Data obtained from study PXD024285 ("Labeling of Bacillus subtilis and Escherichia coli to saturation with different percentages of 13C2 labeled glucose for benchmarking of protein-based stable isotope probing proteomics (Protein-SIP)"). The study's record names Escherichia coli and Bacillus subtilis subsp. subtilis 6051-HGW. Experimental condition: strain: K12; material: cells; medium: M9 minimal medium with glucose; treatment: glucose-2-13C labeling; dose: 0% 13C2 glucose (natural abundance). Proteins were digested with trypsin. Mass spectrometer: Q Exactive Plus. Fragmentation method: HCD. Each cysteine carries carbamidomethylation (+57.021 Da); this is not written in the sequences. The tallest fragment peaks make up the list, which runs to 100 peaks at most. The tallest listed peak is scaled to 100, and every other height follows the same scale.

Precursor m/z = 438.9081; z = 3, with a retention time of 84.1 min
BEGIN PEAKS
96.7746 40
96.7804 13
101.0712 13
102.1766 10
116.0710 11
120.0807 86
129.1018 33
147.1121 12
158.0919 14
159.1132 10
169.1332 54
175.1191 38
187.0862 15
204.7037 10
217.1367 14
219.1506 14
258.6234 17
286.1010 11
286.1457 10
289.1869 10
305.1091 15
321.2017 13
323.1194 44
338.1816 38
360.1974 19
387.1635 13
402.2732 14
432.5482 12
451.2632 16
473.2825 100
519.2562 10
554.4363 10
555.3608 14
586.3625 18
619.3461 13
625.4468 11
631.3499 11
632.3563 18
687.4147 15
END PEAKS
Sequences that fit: {"SNNALQTIINAR": 0.99}
PTMs: none; Calculated mass: 1313.7052 Da; Precursor mass error: -2.0 ppm; From protein: Cytosine deaminase (codA, P25524); Organism: Escherichia coli; Observed mass: 1313.702 Da; Order not shown by the fragments: S1-A4, L5-Q6, N10-A11
Ions assigned: 101.0712 Imm-Q; 158.0919 y1-NH3+; 175.1191 y1+; 360.1974 y3+; 387.1635 b4+; 473.2825 y4+; 586.3625 y5+; 687.4147 y6+